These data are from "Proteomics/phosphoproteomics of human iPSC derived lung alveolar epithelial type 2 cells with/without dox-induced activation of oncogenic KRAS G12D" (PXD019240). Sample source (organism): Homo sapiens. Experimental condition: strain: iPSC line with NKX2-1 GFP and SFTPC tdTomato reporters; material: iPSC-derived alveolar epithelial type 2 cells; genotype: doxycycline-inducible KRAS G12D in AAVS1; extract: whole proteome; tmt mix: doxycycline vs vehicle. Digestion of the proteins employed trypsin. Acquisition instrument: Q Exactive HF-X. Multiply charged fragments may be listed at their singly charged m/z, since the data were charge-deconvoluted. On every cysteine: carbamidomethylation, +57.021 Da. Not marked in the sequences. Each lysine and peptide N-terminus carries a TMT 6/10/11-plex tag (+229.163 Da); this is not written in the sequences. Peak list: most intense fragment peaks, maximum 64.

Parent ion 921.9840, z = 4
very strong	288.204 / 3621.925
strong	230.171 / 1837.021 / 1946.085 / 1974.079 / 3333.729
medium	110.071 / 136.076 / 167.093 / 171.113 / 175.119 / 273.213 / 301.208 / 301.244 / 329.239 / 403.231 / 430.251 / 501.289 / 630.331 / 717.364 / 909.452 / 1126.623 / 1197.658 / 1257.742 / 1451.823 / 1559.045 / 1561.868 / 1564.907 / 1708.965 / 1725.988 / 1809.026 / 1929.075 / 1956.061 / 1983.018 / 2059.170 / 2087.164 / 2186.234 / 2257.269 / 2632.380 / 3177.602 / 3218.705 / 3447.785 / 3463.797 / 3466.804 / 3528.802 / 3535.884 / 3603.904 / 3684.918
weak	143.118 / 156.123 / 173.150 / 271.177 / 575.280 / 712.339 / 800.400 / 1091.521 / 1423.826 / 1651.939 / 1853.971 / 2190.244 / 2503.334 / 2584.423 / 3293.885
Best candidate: AEAESM(ox)YQIKYEELQSLAGKHGDDLR
P(correct): 0.90
Alternative assignments: n/a
Molecular formula: C152[13C]12H261N38[15N]3O52S
Monoisotopic mass: 3683.9074 Da
Explained intensity: 43%
Cleavages seen: 12 of 25
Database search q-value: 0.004
Organism: Homo sapiens
Order not fixed by the main ion series: M6-L17, G19-K20, G22-D23
Peak labels:
| m/z | ion |
|---|---|
| 110.071 | Imm-H |
| 136.076 | Imm-Y |
| 175.119 | y1 |
| 230.171 | whole tag |
| 271.177 | y2-NH3 |
| 273.213 | a1 |
| 288.204 | y2 |
| 301.208 | b1 |
| 403.231 | y3 |
| 430.251 | b2 |
| 501.289 | b3 |
| 575.280 | y5 |
| 630.331 | b4 |
| 712.339 | y6 |
| 717.364 | b5 |
| 800.400 | b6-CH4SO |
| 1091.521 | b8-CH4SO |
| 1126.623 | y8 |
| 1197.658 | y9 |
| 1561.868 | b10-CH4SO |
| 1853.971 | b12-CH4SO |
| 1983.018 | b13-CH4SO |
| 3218.705 | b23-CH4SO |
| 3333.729 | b24-CH4SO |
| 3684.918 | prec |